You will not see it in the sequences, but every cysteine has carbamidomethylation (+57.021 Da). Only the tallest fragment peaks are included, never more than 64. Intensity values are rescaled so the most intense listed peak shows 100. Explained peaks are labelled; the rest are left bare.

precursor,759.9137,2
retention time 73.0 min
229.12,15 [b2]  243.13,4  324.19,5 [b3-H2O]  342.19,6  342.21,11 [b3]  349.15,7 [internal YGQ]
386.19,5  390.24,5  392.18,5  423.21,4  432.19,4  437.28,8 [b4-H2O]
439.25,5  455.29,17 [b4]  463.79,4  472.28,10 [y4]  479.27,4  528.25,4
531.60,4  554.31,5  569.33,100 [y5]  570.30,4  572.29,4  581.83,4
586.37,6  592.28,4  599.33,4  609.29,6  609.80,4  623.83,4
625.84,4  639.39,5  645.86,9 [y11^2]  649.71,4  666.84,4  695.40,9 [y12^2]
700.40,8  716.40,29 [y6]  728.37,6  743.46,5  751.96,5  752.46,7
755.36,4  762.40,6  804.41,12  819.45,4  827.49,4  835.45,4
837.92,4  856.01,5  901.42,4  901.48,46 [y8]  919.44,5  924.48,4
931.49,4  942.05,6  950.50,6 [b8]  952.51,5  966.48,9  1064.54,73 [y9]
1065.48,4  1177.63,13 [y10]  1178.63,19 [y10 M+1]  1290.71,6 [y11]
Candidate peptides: {"EVLLYGQFPPIDK": "secure, 99%"}
Modifications: none | Elemental formula: C73H111N15O20 | Error: -0.1 ppm | Intensity explained: 62% | Bonds covered: 8 of 12 | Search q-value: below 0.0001 | Precursor neutral mass: 1517.813 Da | Stretches of unproven order: G6-Q7, P10-K13

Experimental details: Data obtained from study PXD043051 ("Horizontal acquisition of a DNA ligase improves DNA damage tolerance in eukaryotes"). The biological material was derived from Adineta vaga. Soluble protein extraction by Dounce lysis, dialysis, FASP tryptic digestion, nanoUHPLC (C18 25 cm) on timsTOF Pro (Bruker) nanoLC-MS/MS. The protein sample was treated with trypsin for digestion. MS/MS acquired on timsTOF Pro.